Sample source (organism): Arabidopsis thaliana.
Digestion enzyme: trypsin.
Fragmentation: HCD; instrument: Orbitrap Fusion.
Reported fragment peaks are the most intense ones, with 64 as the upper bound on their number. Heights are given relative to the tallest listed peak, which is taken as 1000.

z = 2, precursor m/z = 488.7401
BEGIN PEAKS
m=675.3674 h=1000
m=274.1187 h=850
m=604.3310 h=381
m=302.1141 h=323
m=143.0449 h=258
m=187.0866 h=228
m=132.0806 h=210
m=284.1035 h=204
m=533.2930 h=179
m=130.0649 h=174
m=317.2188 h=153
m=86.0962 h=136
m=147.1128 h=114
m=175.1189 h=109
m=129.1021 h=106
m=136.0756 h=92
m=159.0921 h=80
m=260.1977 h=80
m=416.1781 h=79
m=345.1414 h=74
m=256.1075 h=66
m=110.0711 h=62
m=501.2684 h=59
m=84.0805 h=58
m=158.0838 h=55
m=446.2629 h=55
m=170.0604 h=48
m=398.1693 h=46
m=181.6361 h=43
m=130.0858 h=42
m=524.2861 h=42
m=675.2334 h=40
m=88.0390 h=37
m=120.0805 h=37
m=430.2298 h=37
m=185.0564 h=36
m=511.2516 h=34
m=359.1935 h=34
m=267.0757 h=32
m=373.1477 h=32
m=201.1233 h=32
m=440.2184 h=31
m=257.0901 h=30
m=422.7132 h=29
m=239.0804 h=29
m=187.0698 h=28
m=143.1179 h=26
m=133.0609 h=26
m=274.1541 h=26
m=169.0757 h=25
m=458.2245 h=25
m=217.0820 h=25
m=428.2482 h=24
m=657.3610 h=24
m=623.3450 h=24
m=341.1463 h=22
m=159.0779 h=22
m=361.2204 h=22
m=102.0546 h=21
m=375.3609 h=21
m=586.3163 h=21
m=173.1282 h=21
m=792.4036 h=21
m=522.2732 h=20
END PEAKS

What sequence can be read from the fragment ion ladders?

With m/z 488.7401 and charge 2+, the precursor has a neutral mass of 975.466 Da.

Stepping through the y ions from the C-terminus, beginning from water plus a proton (19.018):
y1 147.1128: +128.0950 = K
y2 260.1977: +113.0849 = L/I
y3 317.2188: +57.0211 = G
y4 446.2629: +129.0441 = E
y5 533.2930: +87.0301 = S
y6 604.3310: +71.0380 = A
y7 675.3674: +71.0364 = A
Subtract the last y ion from the whole peptide (MH+): 301.11 = a gap that fits D + W (order open)

b ladder, starting at 1.007 for a proton, read from the N-terminus:
b2 302.1141: +301.1068 = a gap that fits D + W (order open)
b3 373.1477: +71.0336 = A

These singly charged ions give only part of the sequence: <301.1068>AASEGLK. I and L are not distinguished.

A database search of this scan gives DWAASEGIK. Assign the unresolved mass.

DW accounts for the 301.1068 gap (calc. 301.106).
Peptide mass: 975.466 Da (calculated).

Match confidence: 0.99
Fragment ions: imm. K-17 84.0805, imm. L/I 86.0962, a1 88.0390, imm. E 102.0546, y1-18 129.1021, y1-17 130.0858, y1 147.1128, internal AS 159.0779, imm. W 159.0921, internal EG 187.0698, internal SE 217.0820, y2 260.1977, a2 274.1187, b2-18 284.1035, b2 302.1141, y3 317.2188, internal ASEG 345.1414, b3 373.1477, y8-17^2+ 422.7132, y4-18 428.2482, y4 446.2629, y5 533.2930, y6-18 586.3163, y6 604.3310, y7-18 657.3610, y7 675.3674